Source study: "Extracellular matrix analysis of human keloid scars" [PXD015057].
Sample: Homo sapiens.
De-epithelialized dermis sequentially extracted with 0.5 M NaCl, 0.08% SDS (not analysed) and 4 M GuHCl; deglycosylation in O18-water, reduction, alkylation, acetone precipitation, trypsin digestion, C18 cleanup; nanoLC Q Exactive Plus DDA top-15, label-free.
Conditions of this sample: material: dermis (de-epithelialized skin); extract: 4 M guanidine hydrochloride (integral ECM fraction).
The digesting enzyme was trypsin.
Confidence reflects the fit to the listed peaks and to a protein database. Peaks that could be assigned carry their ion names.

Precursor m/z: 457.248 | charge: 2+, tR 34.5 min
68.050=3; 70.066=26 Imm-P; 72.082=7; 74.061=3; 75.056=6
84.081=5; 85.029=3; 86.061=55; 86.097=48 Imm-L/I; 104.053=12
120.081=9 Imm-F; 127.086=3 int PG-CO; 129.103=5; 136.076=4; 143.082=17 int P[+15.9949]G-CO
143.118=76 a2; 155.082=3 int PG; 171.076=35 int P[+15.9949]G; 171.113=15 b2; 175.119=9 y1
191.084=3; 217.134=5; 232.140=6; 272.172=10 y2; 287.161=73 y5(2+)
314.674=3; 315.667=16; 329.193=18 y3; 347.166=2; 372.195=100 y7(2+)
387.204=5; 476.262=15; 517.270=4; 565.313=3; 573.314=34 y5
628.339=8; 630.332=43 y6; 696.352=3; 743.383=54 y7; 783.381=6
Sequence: GIP[+15.9949]GFPGPR
Confidence: weak, 45%
Lower-ranked matches: GIP[+15.9949]GPFGPR [very weak, 25%]; GLP[+15.9949]GFPGPR [very weak, 15%]